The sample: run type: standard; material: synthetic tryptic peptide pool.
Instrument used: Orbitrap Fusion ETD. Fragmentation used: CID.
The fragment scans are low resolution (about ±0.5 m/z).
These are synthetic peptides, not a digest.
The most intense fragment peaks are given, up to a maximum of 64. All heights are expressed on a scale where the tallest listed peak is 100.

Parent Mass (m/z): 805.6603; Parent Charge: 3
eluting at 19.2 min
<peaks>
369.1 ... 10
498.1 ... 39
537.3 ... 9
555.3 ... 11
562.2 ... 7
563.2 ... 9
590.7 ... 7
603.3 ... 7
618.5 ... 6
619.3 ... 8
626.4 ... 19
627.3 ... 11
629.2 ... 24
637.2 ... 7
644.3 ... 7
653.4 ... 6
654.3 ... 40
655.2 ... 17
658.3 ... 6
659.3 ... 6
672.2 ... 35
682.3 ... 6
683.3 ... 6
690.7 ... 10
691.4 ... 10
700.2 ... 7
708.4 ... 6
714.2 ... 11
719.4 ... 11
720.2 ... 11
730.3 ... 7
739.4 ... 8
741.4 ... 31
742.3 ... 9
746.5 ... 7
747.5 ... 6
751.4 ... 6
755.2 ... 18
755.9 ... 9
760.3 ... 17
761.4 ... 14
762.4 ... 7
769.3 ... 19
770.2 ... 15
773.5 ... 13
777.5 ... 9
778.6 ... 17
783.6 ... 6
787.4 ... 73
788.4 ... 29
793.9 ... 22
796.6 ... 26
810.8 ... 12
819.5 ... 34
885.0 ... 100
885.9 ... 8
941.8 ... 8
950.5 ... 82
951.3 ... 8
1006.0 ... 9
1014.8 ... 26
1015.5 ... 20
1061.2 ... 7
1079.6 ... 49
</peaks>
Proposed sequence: EQEEMMQEQEEKM(ox)GEQEEK, probability 0.98
Modified residues: oxidation on M13; Precursor error: +1.3 ppm; Cleavages seen: 8 of 18; Precursor neutral mass: 2413.959 Da; Order not shown by the fragments: E1-Q2, E8-E10, E11-M13, G14-K19
Marked peaks:
y(14)++	885.0
y(15)++	950.5
y(17)++	1079.6
y(13)++	819.5
y(16)++	1014.8
b(5)-H2O	629.2
y(12)++	755.2
b(6)-H2O	760.3
y(17)+++	720.2
y(6)	719.4
b(3)-H2O	369.1
b(16)++ or y(16)-H2O++	1006.0
a(5)	619.3
y(5)-H2O	644.3
y(9)++	562.2